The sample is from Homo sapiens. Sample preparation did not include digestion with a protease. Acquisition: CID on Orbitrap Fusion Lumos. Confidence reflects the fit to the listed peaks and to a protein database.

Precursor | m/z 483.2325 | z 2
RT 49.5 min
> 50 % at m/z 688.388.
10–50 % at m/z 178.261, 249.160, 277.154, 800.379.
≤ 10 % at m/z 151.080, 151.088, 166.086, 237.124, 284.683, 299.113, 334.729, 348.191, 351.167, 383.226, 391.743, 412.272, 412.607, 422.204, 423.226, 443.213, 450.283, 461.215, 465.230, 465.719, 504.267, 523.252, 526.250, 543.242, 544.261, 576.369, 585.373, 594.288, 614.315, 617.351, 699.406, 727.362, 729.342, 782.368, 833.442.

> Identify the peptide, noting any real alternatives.
EEIATGQAF, probability 0.99

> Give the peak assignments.
y1 166.086; y2 237.124; y4 422.204; y5 523.252; y6 594.288; b4 443.213; b5 544.261; b7 729.342; b8 800.379; b5-18 526.250; b8-18 782.368

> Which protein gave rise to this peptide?
Adipocyte enhancer-binding protein 1 (AEBP1, Q8IUX7), residues 1135 to 1143.

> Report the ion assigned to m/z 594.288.
The m/z 594.288 peak is y6, meaning the last 6 residues (ATGQAF), charge 1+.

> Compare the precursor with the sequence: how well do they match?
The calculated value is m/z 483.2324, and the resulting error is +0.3 ppm.